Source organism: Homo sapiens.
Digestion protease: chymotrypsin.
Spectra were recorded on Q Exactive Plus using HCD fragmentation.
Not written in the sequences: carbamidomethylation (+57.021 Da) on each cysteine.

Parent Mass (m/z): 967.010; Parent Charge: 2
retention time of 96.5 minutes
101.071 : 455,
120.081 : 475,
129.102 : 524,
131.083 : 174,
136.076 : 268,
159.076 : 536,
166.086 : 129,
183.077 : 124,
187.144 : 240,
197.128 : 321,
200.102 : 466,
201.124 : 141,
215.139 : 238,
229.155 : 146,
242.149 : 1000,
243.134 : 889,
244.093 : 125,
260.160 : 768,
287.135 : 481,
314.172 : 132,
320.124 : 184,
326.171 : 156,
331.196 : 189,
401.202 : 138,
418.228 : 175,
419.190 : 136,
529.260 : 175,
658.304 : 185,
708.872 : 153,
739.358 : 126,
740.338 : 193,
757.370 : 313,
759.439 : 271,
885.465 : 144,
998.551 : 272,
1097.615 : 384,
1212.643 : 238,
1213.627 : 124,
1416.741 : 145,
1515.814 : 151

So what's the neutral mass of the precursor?
Applying (m/z − 1.00728) × 2 yields 1932.005 Da.

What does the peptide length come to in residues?
Length: 18 residues.

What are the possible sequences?
LTENAEVKLVDFGVSAQL, 0.90

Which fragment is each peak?
101.07 immonium Q | 120.08 immonium F | 131.08 internal-SA-CO | 159.08 internal-SA | 187.14 a2 | 197.13 b2-H2O | 200.10 internal-AQ | 215.14 b2 | 242.15 y2-H2O | 243.13 y2-NH3 | 244.09 internal-EN | 260.16 y2 | 287.14 internal-SAQ | 314.17 y3-NH3 | 320.12 internal-DFG | 326.17 b3-H2O | 331.20 y3 | 401.20 y4-NH3 | 418.23 y4 | 419.19 internal-VDFG | 529.26 b5 | 658.30 b6 | 708.87 b13(2+) | 739.36 b7-H2O | 740.34 b7-NH3 | 757.37 b7 | 885.47 b8 | 998.55 b9 | 1097.62 b10 | 1212.64 b11 | 1416.74 b13 | 1515.81 b14

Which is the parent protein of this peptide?
TRAF2 and NCK-interacting protein kinase (TNIK, Q9UKE5), residues 161 to 178 (shared; other genes: 2).

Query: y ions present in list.
y2, y3 and y4.

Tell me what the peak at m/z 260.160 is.
The m/z 260.160 peak is y2, meaning the last 2 residues (QL), charge 1+.

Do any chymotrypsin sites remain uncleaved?
n = 3; after L1, L9 and F12.